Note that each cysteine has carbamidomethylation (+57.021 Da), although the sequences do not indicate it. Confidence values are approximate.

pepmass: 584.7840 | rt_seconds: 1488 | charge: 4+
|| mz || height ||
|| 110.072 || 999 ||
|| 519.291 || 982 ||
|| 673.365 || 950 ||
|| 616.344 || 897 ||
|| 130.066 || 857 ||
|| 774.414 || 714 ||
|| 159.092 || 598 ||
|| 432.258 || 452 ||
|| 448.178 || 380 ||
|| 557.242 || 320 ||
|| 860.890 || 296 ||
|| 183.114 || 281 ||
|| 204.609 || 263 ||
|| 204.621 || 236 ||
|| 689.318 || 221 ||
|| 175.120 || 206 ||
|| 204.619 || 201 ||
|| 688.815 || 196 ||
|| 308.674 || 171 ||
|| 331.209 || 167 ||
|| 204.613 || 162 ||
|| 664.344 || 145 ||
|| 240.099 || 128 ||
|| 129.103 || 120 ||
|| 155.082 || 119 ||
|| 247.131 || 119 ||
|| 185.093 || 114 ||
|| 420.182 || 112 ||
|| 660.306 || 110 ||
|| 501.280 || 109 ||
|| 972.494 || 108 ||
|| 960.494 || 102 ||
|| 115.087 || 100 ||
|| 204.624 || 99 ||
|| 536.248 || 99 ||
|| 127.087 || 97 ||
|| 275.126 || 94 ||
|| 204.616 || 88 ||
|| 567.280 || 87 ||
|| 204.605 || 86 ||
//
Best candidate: (pyro)-QVSTHKQSESSHGWTGPSTGVR (confidence 99%)
Bond coverage: 11 of 21; Taxon: Homo sapiens; Measured neutral mass: 2335.107 Da
Fragment ions: 110.072 is imm. H | 519.291 is y5 | 673.365 is y7 | 616.344 is y6 | 774.414 is y8 | 159.092 is imm. W | 432.258 is y4 | 860.890 is b16++ | 183.114 is a2 | 689.318 is b13++ M+1 | 175.120 is y1 | 688.815 is b13++ | 308.674 is y6++ | 331.209 is y3 | 664.344 is b6 | 155.082 is int. GP | 185.093 is int. PS | 660.306 is b12++ | 501.280 is y5-H2O | 960.494 is y9 | 536.248 is b5 | 127.087 is int. GP-CO

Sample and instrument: The sample is from Homo sapiens. Peptides were fragmented with HCD.